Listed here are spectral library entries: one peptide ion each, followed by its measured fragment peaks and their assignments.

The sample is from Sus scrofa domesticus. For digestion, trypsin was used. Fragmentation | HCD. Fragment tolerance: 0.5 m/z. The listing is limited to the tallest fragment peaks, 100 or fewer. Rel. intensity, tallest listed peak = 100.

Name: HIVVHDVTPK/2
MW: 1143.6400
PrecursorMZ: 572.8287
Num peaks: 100
129.1 16 y1-H2O
130.1 3
136.1 3
147.1 4 y1
166.1 7
171.1 2
175.1 4
185.2 5
199.2 2
209.1 4
213.2 2
223.2 22 a2
224.2 5
226.1 8 y2-H2O
227.2 30 y2-NH3
237.2 3
244.2 19 y2
245.2 3
251.2 15 b2
252.1 4
313.2 2
319.1 2
327.2 4
328.1 2
332.2 4 b3-H2O
345.3 5 y3
346.2 2
350.2 4 b3
351.2 5
352.0 3
355.2 2
357.2 3
367.2 4
391.3 2
398.2 3
400.4 2
411.1 2
426.2 5
435.2 2
439.2 3
442.2 2
444.2 5 y4
449.3 5 b4
450.2 2
451.3 5
454.2 2
456.2 25
466.2 2
467.1 14
468.2 2
475.3 3
483.3 4
484.2 100
486.2 2
501.3 2
502.2 11
505.1 7
508.6 3
512.3 2
513.4 3
515.3 2
520.5 3
527.3 3
529.1 2
532.6 2
537.2 3
538.2 9
545.3 2
550.4 5
551.4 2
554.3 5
555.2 16
556.2 5
558.3 2
559.2 4 y5
563.8 2
564.4 6
575.2 2
576.2 2
586.3 2 b5
592.3 14
593.2 3
640.8 4
651.3 3
652.4 2
681.8 4
696.3 3 y6
697.4 3
701.4 4 b6
770.4 2
788.4 4
795.4 4 y7
796.3 2 y7 iso1
800.5 2 b7
883.5 3 b8-H2O
894.5 17 y8
895.5 13
901.5 4 b8
1007.6 3 y9
1008.6 4
Confidence: firm

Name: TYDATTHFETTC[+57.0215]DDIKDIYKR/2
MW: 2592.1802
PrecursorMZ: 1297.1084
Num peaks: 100
138.0 39
147.1 19
175.1 51 y1
185.2 23
202.4 16
212.9 12
237.4 17
291.0 13
307.1 13
313.3 12
341.2 13
368.1 16
374.0 13
380.3 14 b3
396.6 12
452.2 15
466.2 11 y3
473.0 12
498.2 13
515.8 15
560.2 21
568.1 12
579.3 52 y4
580.3 50
591.1 13
631.9 11
656.9 12
658.0 13
689.0 13
693.4 15
720.3 27
745.4 25
751.4 15
783.5 30
790.1 27 b7
791.2 16 b7 iso1
803.3 11
837.8 23
867.4 21
897.9 19
911.2 14
918.6 14
935.5 24 y7
936.4 28
937.3 20
947.7 17
955.4 30
963.1 11
965.8 13
970.8 16
971.7 55
973.9 14
1004.6 16
1021.2 23
1022.1 25
1025.4 34
1050.6 29 y8
1051.6 44
1053.5 19
1066.4 20 b9
1067.7 31
1073.8 29
1075.4 25
1098.1 20
1098.8 16
1101.1 15
1108.4 100
1109.1 17
1125.1 32
1130.7 19
1137.5 16
1141.0 18
1147.4 30
1148.2 50
1151.7 11
1158.2 34
1159.2 14
1165.9 17
1184.1 19
1201.1 35
1203.6 17
1206.7 20
1226.9 14
1237.3 36
1239.9 14
1252.7 16
1258.1 14
1264.8 24
1275.4 23
1276.0 14
1279.8 29
1289.1 91
1289.8 12
1299.2 13
1372.5 12
1407.2 19
1448.2 12
1450.9 21
1461.7 11
1805.9 22
Confidence: firm

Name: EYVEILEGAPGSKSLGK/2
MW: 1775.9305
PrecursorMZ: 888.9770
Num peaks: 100
129.2 4 y1-H2O
147.2 3 y1
204.2 10 y2
215.1 4
227.1 3
229.1 17
235.2 4
243.1 9
247.1 6
263.1 3
265.2 20 a2
275.2 7 b2-H2O
293.1 34 b2
317.2 4 y3
342.2 10
346.3 7
356.3 3
370.2 16
371.2 3
372.2 4
374.2 23 b3-H2O
392.2 27 b3
404.3 10 y4
406.2 4
420.2 2
421.3 3
439.2 3
441.3 2
455.3 3
457.2 2
460.2 3
467.1 3
471.1 4
475.2 2
485.2 4
493.2 5 a4
503.3 16 b4-H2O
505.2 5
520.6 3
521.2 37 b4
522.3 3 b4 iso1
532.4 7 y5
533.3 2 y5 iso1
535.2 5
542.4 3
552.3 3
570.4 9
572.3 4 y12++
584.3 4
585.3 4
588.3 3
589.3 6
599.3 2
606.3 10 a5
616.2 10 b5-H2O
619.4 4 y6
627.3 7
629.1 5
634.3 23 b5
635.2 3 b5 iso1
645.4 5
676.4 5 y7
684.4 4
693.3 7
698.4 6
702.3 3
719.4 4 a6
729.4 2 b6-H2O
742.9 6 y15++
747.4 7 b6
755.4 9 y8-H2O
763.3 3
773.5 100 y8
774.5 11 y8 iso1
775.2 2
809.3 2
826.5 2 y9-H2O
827.5 3 y9-NH3
844.5 15 y9
880.1 9 prec-H2O++
883.6 3 y10-H2O
884.5 2
891.3 4
901.5 66 y10
902.5 11 y10 iso1
933.4 4 b8
940.5 6
1004.5 4 b9
1012.5 11 y11-H2O
1015.6 2
1030.6 55 y11
1031.5 10 y11 iso1
1125.7 5 y12-H2O
1143.6 73 y12
1144.7 14 y12 iso1
1238.7 2 y13-H2O
1256.7 21 y13
1257.7 6 y13 iso1
1385.8 12 y14
1386.7 3 y14 iso1
Confidence: firm